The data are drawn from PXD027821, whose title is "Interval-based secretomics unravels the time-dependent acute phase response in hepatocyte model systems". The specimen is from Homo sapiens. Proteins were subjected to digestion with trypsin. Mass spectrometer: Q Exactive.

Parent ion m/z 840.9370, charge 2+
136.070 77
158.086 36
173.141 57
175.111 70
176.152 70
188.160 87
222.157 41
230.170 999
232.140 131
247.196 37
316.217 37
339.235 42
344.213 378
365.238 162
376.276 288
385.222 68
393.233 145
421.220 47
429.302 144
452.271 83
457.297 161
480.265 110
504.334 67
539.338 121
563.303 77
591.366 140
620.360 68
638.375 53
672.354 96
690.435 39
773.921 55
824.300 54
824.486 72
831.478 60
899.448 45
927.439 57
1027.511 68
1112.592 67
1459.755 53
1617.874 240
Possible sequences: {"(+229.16)-YSM(+15.99)YNSVSQK(+229.16)": "confident, 99%"}
Mods: a TMT 6/10/11-plex tag on the N-terminus, oxidation on M3 and a TMT 6/10/11-plex tag on K10; Calculated mass: 1679.8595 Da; Mass error: -0.0 ppm; Share of listed intensity explained: 46%; Cleavages seen: 6 of 9; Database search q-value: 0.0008; Precursor neutral mass: 1679.859 Da
Peak identities:
ion	m/z
cleaved tag	230.17
y1	376.28
a1	365.24
b1	393.23
y3	591.37
b2	480.27
a2	452.27
b3-CH4SO	563.30
y2	504.33
b6-CH4SO	927.44
y4	690.44